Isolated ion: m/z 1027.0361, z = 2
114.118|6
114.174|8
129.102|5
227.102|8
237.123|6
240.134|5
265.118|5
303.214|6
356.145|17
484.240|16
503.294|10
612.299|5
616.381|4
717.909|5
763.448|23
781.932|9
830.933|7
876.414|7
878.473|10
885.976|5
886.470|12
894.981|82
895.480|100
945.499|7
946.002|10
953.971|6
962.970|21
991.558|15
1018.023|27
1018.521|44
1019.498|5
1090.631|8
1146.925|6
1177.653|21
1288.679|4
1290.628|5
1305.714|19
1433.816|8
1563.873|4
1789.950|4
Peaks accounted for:
y(2) +RK	303.21
y(4) +AE	503.29
y(5) +I	616.38
y(6) +F	763.45
y(7) +D	878.47
y(8) +L	991.56
y(9) +V	1090.63
y(10) +S	1177.65
y(11) +Q	1305.71
y(12) +K	1433.82
y(13)^2 +E	781.93
y(15)^2 +PE	894.98
y(16)^2 +T	945.50
b(2) +YT	265.12
b(7)	876.41
b(11)	1290.63
b(16)^2	953.97
y(1)-18	129.10
y(11)-17	1288.68
y(15)-18^2	885.98
y(15)-17^2	886.47
a(2)	237.12
prec-18^2	1018.02
prec-17^2	1018.52
PE internal	227.10
PEE internal	356.15
PEEK internal	484.24
PEEKQ internal	612.30
y(15)^2 13C	895.48
y(16)^2 13C	946.00
Candidates, best first:
  YTPEEKQSVLDFIAERK | 0.99
Chemical formula: C92H145N23O30 | Calculated mass: 2052.0528 Da | Error: +2.4 ppm | Measured neutral mass: 2052.058 Da | Stretches of unproven order: P3-E4, A14-E15

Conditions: Organism(s): Akkermansia muciniphila ATCC BAA-835. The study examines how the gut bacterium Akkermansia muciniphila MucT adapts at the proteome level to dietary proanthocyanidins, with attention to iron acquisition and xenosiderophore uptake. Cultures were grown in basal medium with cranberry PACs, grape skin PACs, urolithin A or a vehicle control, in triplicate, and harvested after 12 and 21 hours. The sample: strain: MucT (ATCC BAA-835); material: cells; medium: basal medium; treatment: vehicle control; time: 21 h. The sample was digested using trypsin. Tandem mass spectra were obtained on Orbitrap Exploris 480 by means of HCD fragmentation.